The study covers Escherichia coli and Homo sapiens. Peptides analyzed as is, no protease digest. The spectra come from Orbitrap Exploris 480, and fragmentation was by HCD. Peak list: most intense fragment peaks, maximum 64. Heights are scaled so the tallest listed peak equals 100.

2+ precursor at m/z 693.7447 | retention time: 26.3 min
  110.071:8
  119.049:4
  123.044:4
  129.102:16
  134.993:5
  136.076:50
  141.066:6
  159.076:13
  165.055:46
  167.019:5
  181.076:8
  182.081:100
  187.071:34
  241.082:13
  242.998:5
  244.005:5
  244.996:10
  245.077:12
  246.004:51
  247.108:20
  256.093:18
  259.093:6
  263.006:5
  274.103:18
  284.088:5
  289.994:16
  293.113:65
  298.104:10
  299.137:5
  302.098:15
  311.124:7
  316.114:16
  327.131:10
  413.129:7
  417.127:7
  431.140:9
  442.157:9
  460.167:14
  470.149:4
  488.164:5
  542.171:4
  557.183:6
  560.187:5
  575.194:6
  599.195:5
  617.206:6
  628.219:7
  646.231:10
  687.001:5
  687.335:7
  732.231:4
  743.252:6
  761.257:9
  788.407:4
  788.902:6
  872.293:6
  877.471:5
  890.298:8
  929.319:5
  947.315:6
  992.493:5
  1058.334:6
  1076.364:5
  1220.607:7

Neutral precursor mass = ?
Subtract 1.00728 from the m/z and multiply the result by 2: 1385.475 Da.

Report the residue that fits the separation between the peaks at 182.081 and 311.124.
The gap equals 129.043 and corresponds to glutamate (E), which has a residue mass of 129.043.

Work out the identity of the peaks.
[(182.081, "y1 +Y"), (311.124, "y2 +E"), (187.071, "b2 +AD"), (274.103, "b3 +S"), (460.167, "b5 +AD"), (646.231, "b7 +GE"), (761.257, "b8 +D"), (890.298, "b9 +E"), (947.315, "b10 +G"), (1076.364, "b11 +E"), (293.113, "y2-18"), (256.093, "b3-18"), (327.131, "b4-18"), (442.157, "b5-18"), (628.219, "b7-18"), (743.252, "b8-18"), (872.293, "b9-18"), (929.319, "b10-18"), (159.076, "a2"), (241.082, "internal EE-18"), (245.077, "internal ED"), (259.093, "internal EE"), (284.088, "internal DGE-18"), (298.104, "internal EGE-18"), (302.098, "internal DGE"), (316.114, "internal EGE"), (417.127, "internal DGED"), (431.140, "internal GEDE"), (136.076, "immonium Y")]

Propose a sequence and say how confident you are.
ADSADGEDEGEEY (prob. 99%)

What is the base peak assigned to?
The ion y1 gives the peak at m/z 182.081; it corresponds to the last residue (Y), charge 1+.